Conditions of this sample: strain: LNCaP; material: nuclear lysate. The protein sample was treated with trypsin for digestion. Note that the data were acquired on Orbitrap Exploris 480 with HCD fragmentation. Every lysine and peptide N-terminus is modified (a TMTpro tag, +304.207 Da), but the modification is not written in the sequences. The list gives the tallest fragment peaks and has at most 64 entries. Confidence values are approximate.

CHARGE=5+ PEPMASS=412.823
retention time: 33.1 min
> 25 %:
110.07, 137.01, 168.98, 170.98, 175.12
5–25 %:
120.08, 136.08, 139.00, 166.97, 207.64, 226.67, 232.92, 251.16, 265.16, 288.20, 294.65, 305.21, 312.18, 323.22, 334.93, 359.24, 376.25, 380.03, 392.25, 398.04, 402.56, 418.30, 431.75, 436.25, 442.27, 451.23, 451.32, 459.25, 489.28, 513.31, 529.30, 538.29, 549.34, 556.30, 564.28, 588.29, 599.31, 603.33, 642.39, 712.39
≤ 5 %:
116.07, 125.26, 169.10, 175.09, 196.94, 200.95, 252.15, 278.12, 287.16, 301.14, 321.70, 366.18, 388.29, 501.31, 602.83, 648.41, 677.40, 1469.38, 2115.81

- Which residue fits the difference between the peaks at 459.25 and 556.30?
  With a residue mass of 97.05, proline (P) matches the gap of 97.05.

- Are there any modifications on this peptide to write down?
  No.

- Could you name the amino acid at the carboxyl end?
  That is arginine (R).

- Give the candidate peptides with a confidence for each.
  {"SHLPTHLDPAMPFHR": "99%"}

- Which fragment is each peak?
  m/z 175.12: y1
m/z 312.18: y2
m/z 459.25: y3
m/z 556.30: y4
m/z 392.25: b1
m/z 529.30: b2
m/z 265.16: b2^2
m/z 642.39: b3
m/z 321.70: b3^2
m/z 489.28: b6^2
m/z 603.33: b8^2
m/z 402.56: b8^3
m/z 538.29: y4-H2O
m/z 501.31: a2
m/z 366.18: int HLD
m/z 564.28: int PTHLD
m/z 110.07: Imm-H
m/z 120.08: Imm-F
m/z 305.21: cleaved tag

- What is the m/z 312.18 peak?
  The peak at m/z 312.18 belongs to y2, i.e. the last 2 residues (HR), charge 1+.

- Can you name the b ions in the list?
  b1, b2, b3, b6 and b8.

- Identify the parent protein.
  Nuclear receptor corepressor 1 (NCOR1, O75376), residues 1562 to 1576.

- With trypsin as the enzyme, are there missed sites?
  Missed cleavages: none.